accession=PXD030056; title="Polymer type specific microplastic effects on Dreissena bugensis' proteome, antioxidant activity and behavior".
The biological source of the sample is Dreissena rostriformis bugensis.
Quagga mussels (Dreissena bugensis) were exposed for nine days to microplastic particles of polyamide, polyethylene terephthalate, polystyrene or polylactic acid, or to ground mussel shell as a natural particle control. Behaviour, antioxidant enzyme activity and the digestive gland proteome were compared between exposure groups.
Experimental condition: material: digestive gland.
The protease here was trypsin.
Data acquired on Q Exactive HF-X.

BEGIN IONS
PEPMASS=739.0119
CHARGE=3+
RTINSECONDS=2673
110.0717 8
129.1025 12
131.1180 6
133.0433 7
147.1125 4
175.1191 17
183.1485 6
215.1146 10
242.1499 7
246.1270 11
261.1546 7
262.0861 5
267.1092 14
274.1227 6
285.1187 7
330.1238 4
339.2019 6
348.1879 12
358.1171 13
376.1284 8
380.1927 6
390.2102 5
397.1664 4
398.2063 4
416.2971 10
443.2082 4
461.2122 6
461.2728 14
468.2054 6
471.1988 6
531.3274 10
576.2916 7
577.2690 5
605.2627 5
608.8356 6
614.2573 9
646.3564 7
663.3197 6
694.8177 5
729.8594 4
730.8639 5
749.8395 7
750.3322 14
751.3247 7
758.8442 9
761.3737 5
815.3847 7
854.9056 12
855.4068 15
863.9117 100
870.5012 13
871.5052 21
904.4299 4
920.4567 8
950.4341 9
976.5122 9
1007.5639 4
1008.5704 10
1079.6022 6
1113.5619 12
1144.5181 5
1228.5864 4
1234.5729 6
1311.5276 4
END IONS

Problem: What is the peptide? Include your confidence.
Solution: GGTC[Carbamidomethyl]IPIQC[Carbamidomethyl]DHSKDDDIKR
How sure: very high, 99%
Other possibilities: nothing close

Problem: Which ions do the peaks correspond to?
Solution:
| m/z | ion |
|---|---|
| 175.1191 | y1+ |
| 416.2971 | y3+ |
| 531.3274 | y4+ |
| 646.3564 | y5+ |
| 761.3737 | y6+ |
| 976.5122 | y8+ |
| 1113.5619 | y9+ |
| 1228.5864 | y10+ |
| 694.8177 | y11++ |
| 758.8442 | y12++ |
| 815.3847 | y13++ |
| 863.9117 | y14++ |
| 920.4567 | y15++ |
| 376.1284 | b4+ |
| 749.8395 | y12-H2O++ |
| 750.3322 | y12-NH3++ |
| 854.9056 | y14-H2O++ |
| 855.4068 | y14-NH3++ |
| 358.1171 | b4-H2O+ |
| 471.1988 | b5-H2O+ |
| 242.1499 | internal IQ |
| 246.1270 | internal C[Carbamidomethyl]I-CO |
| 262.0861 | internal TC[Carbamidomethyl] |
| 274.1227 | internal C[Carbamidomethyl]I |
| 339.2019 | internal PIQ |
| 614.2573 | internal PIQC[Carbamidomethyl]D |
| 110.0717 | imm. H |
| 133.0433 | imm. C(cam) |
Further peaks fit a co-eluting peptide: VC[Carbamidomethyl]HAHPTIAEALR/2 at m/z 737.88, with b3+ 397.1664, b4+ 468.2054, b5+ 605.2627, y8+ 870.5012, y9+ 1007.5639